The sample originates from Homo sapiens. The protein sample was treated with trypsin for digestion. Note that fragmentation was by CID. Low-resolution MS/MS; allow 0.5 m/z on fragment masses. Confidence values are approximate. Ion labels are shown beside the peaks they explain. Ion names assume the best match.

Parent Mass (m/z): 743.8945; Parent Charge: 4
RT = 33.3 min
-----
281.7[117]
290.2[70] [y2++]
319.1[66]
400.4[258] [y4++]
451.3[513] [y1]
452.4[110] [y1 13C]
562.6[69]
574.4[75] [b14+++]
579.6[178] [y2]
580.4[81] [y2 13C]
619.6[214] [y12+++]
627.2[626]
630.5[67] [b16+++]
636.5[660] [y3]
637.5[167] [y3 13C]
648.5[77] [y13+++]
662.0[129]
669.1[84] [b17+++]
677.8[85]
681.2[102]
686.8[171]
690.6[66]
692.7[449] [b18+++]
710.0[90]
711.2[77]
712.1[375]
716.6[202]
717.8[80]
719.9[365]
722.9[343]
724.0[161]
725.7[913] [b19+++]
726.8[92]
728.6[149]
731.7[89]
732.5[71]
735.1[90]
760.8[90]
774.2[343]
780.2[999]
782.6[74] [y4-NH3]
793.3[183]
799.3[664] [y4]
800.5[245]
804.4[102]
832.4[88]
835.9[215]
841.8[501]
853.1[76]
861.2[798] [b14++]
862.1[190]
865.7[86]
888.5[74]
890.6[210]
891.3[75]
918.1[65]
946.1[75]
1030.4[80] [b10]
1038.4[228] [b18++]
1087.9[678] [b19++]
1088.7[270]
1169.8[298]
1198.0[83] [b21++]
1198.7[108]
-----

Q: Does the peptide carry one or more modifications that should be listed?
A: The answer is yes: a TMTpro tag on K14 and a TMTpro tag on K23.

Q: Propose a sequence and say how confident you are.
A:
1. NSSYVHGGLDSNGK(+304.21)PADAVYGQK(+304.21) (confident)

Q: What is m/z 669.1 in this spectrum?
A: The ion b17+++ accounts for m/z 669.1: the first 17 residues (NSSYVHGGLDSNGKPAD), charge 3+.

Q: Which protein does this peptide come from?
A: Ras GTPase-activating protein-binding protein 1 (G3BP1, Q13283), residues 37 to 59.